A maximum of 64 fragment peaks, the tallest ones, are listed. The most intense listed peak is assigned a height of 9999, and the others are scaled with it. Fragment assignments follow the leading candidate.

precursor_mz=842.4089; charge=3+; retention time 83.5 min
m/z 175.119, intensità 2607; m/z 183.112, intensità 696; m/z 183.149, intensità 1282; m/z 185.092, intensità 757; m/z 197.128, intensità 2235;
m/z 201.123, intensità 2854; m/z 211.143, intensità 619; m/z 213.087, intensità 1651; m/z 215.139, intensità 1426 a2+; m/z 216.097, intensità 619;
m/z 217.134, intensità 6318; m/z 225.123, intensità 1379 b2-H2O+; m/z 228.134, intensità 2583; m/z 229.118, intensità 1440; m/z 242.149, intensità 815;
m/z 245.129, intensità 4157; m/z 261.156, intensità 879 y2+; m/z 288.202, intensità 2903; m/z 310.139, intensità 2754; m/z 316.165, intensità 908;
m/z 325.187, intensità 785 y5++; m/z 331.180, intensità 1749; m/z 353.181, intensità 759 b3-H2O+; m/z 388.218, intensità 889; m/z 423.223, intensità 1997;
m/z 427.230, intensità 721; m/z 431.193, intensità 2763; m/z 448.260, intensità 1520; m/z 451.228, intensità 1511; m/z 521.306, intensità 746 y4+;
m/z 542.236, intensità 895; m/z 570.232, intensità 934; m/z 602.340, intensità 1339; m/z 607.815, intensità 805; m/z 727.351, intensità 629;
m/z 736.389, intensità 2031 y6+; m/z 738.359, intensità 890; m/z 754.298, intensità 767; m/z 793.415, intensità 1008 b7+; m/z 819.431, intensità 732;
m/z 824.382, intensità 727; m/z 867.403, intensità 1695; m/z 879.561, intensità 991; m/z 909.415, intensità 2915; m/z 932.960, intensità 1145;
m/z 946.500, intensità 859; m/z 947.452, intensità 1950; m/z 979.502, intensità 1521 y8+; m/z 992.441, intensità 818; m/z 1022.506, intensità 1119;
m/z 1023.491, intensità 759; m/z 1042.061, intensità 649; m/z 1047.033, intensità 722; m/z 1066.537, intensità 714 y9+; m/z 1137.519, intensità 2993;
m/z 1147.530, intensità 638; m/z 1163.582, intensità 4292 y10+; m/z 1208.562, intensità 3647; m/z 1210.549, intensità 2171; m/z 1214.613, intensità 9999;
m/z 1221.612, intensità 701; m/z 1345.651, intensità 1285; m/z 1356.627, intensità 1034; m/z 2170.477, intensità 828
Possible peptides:
1) ELQPPDLPPTGGC(+57.02)PSGWSQFLNK [probable]
Mods: carbamidomethylation on C13; Calculated mass: 2524.2057 Da; Mass error: -0.3 ppm; Share of listed intensity explained: 15%; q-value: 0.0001; Order not shown by the fragments: E1-L7, P8-C13, G16-W17, F20-L21, N22-K23

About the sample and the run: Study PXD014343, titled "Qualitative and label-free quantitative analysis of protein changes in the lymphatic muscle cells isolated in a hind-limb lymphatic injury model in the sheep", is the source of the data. Sample organism: Ovis aries. In a sheep model of lymphatic injury, one of two parallel hind-limb lymphatic collecting vessels was ligated while the contralateral limb served as internal control. Lymphatic muscle cells were grown out from remodeled and control vessels, pooled by leg of origin across three sheep, and compared by label-free bottom-up proteomics to assess mitochondrial dysfunction and oxidative stress. Sample details: material: primary lymphatic muscle cells (cultured); medium: DMEM high glucose with 10% fetal bovine serum; pooling: cells pooled from three sheep by leg of origin. Proteolysis was carried out with trypsin. The instrument used was Q Exactive.